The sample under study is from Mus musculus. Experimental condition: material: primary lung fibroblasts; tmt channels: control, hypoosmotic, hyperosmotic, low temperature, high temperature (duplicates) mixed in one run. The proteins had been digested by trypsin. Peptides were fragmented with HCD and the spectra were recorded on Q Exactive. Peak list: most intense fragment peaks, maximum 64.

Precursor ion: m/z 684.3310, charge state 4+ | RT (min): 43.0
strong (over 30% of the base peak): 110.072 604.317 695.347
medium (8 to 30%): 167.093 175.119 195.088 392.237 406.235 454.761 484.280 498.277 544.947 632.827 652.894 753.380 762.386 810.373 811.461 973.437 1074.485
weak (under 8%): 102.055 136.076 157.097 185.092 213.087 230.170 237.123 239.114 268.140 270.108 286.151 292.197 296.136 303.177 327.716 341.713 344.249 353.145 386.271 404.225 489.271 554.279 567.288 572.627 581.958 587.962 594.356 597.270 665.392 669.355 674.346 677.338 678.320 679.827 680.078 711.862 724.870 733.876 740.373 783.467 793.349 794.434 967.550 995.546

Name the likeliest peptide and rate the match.
(tmt)-RPGAAEPSPDGTTGHTYN(deam)QYTQR
Confidence: 0.99
Other candidates: none close

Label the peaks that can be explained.
immonium H: 110.07
y5: 695.35
b10++: 604.32
b6++: 406.24
b8++: 498.28
y6: 810.37
b14++: 762.39
y7: 973.44
y8: 1074.49
y1: 175.12
b11++: 632.83
b6: 811.46
internal GH-CO: 167.09
b7++: 454.76
b14-H2O++: 753.38
internal GH: 195.09
internal PS: 185.09
b13++: 733.88
b12-H2O++: 674.35
immonium Y: 136.08
b8-H2O++: 489.27
b6-NH3: 794.43
y4: 567.29
internal PD: 213.09
internal PS-CO: 157.10
precursor-NH3++++: 680.08
b13-H2O++: 724.87
b1: 386.27
b8: 995.55
b4-NH3: 594.36
a6: 783.47
y9-H2O++: 597.27
b5-NH3: 665.39
b16+++: 587.96
internal PDG: 270.11
y5-NH3: 678.32
precursor-H2O++++: 679.83
internal HT: 239.11
y2-NH3: 286.15
b15+++: 554.28
immonium E: 102.06
y3: 404.23
y6-NH3: 793.35
y5-H2O: 677.34
a8: 967.55
b5++: 341.71
y2: 303.18
internal TGH: 296.14
whole tag: 230.17

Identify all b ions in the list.
b1, b5, b6, b7, b8, b10, b11, b13, b14, b15 and b16.

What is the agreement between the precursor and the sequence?
Compared with the calculated m/z (684.3309), the error amounts to +0.1 ppm.

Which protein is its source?
Fibronectin (Fn1, P11276), residues 2425 to 2447.

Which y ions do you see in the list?
y1, y2, y3, y4, y5, y6, y7 and y8.